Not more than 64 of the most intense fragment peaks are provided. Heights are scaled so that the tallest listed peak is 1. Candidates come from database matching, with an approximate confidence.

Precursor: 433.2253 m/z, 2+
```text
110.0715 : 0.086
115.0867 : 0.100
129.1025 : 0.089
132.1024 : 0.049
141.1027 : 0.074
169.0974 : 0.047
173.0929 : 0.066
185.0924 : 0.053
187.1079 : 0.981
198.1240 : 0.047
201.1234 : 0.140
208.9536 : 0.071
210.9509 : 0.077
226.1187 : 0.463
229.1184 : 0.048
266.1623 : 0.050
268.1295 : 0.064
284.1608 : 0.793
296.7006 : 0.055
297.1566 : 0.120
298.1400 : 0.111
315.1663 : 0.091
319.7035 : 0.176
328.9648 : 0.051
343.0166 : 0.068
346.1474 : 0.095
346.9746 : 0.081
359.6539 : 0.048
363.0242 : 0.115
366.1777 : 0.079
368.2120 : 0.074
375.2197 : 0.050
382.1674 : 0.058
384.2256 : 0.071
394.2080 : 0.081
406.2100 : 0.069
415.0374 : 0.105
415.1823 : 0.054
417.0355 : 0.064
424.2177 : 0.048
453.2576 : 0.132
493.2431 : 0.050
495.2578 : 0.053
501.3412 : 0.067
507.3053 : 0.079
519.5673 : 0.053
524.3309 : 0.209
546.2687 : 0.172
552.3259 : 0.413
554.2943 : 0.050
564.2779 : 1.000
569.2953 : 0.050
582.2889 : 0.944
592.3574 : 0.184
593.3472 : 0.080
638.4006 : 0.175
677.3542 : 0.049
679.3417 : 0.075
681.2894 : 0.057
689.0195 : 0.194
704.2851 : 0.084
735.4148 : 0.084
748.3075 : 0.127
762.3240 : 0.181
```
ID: APQPTSPPA - 95%
Modifications: none
Precursor mass error: +2.2 ppm
From protein: Probable E3 ubiquitin-protein ligase DTX2 (DTX2, Q86UW9)
Protein positions: 355-363
Protein's organism: Homo sapiens
Order not shown by the fragments: A1-P2, P8-A9
Labelled peaks: 141.1027 = a2; 169.0974 = b2; 185.0924 = int. SP; 187.1079 = y2; 198.1240 = int. PQ-28; 226.1187 = int. PQ; 284.1608 = y3; 297.1566 = b3; 394.2080 = b4; 424.2177 = p-18^2; 495.2578 = b5; 554.2943 = a6; 564.2779 = b6-18; 569.2953 = y6; 582.2889 = b6; 679.3417 = b7

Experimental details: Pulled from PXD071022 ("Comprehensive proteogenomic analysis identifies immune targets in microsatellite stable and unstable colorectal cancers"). The sample was obtained from Homo sapiens. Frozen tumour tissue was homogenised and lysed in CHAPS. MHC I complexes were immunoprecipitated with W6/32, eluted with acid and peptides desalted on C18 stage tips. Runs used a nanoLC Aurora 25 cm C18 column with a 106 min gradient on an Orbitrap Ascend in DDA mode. Recorded for this sample: material: primary tumor tissue (large intestine); clinical group: mucinous adenocarcinoma; extract: HLA class I peptides (W6/32 immunoprecipitation). Digestion protocol: none (no protease). These spectra were measured on Orbitrap Ascend.